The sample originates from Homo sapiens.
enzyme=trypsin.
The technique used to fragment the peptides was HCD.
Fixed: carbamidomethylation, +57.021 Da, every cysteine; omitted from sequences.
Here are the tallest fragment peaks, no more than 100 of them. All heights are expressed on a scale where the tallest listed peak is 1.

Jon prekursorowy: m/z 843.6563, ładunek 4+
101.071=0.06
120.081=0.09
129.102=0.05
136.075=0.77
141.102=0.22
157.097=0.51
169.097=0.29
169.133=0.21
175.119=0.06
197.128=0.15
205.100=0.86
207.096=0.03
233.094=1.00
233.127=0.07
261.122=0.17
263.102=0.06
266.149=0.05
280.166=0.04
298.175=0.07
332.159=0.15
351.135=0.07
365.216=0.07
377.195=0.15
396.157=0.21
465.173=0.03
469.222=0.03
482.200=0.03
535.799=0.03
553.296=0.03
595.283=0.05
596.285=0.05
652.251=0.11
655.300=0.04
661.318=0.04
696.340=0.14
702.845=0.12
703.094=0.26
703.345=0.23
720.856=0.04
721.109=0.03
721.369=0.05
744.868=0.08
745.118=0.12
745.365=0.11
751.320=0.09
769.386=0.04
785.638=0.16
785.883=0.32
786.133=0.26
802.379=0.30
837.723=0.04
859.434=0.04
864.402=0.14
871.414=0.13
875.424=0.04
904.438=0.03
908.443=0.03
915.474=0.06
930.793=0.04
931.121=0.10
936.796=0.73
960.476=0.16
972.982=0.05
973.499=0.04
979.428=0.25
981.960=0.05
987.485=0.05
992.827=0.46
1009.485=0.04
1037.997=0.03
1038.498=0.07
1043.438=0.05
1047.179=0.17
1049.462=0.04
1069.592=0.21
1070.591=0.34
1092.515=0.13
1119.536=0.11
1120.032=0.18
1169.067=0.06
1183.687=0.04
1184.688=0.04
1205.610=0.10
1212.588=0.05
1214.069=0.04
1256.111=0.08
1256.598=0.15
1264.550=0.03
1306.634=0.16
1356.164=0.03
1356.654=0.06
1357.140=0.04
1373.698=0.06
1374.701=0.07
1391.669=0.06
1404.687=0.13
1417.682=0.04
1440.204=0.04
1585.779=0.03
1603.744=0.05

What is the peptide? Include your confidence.
TMYPAPVTSSVYLSRDPDGNKIDLVCDAMR - 99%

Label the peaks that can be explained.
233.094 -> b2 | 205.100 -> a2 | 136.075 -> immonium Y | 936.796 -> y25(3+) | 992.827 -> y27(3+) | 785.883 -> y28(4+) M+1 | 802.379 -> y14(2+) | 169.097 -> internal PA | 786.133 -> y28(4+) M+2 | 979.428 -> y8 | 141.102 -> internal PA-CO | 396.157 -> b3 | 169.133 -> internal PV-CO | 1120.032 -> y19(2+) M+1 | 1047.179 -> y28(3+) | 261.122 -> internal YP | 960.476 -> y26(3+) | 1306.634 -> y23(2+) | 785.638 -> y28(4+) | 377.195 -> y3 | 332.159 -> internal YPA | 197.128 -> internal PV | 696.340 -> y12(2+) | 864.402 -> y7 | 1092.515 -> y9 | 1404.687 -> y25(2+) | 871.414 -> y23(3+) | 745.118 -> y27(4+) M+1 | 745.365 -> y27(4+) M+2 | 1119.536 -> y19(2+) | 652.251 -> y5 | 751.320 -> y6 | 1256.111 -> y22(2+) | 744.868 -> y27(4+) | 233.127 -> internal YP-CO | 1038.498 -> y18(2+) M+1 | 365.216 -> internal PAPV | 298.175 -> internal PVT | 1169.067 -> y20(2+) | 1356.654 -> y24(2+) M+1 | 1391.669 -> y12 | 175.119 -> y1 | 981.960 -> b18-H2O(2+) | 1212.588 -> y21(2+) | 1603.744 -> y14 | 266.149 -> internal PAP | 1440.204 -> y26(2+) | 837.723 -> y22(3+) | 280.166 -> internal PVT-H2O | 553.296 -> internal PAPVTS | 904.438 -> y24(3+) | 1037.997 -> y18(2+) | 1356.164 -> y24(2+)